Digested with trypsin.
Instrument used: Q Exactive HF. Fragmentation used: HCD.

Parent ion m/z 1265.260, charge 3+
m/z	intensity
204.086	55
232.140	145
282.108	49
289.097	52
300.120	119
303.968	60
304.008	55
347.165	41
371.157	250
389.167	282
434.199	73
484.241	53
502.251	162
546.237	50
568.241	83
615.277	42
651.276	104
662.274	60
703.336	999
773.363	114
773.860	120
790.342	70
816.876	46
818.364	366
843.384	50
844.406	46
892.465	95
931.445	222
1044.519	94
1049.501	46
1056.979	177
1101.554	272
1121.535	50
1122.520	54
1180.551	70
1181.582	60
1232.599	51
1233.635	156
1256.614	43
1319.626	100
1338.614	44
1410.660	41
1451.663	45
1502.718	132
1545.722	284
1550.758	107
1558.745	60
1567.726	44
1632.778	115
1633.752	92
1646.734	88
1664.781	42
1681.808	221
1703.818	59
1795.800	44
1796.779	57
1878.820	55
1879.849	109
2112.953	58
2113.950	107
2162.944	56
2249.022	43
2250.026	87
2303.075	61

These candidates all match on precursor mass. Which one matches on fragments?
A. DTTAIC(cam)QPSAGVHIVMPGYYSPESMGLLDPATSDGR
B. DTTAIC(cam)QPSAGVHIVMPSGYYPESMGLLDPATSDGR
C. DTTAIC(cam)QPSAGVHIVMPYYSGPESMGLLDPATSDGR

A; DTTAIC(cam)QPSAGVHIVMPGYYSPESMGLLDPATSDGR. Matches among the b and y ions: 29 for A, 26 for B and 26 for C.

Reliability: 99%
Peak assignments:
232.140 → y2
347.165 → y3
434.199 → y4
703.336 → y7
818.364 → y8
931.445 → y9
1044.519 → y10
1101.554 → y11
1232.599 → y12
1319.626 → y13
1545.722 → y15
773.363 → y15++
1632.778 → y16
816.876 → y16++
1795.800 → y17
2112.953 → y20
1056.979 → y20++
1122.520 → y21++
1410.660 → y27++
1502.718 → y29++
1646.734 → y31++
389.167 → b4
502.251 → b5
662.274 → b6
790.342 → b7
1338.614 → b13
1550.758 → b15
1681.808 → b16
2249.022 → b21
300.120 → b3-H2O
371.157 → b4-H2O
484.241 → b5-H2O
1664.781 → b16-NH3
289.097 → int(C(cam)Q)
568.241 → int(PGYYS)
615.277 → int(PESMGL)
773.860 → y15++ iso1
2113.950 → y20 iso1
2250.026 → b21 iso1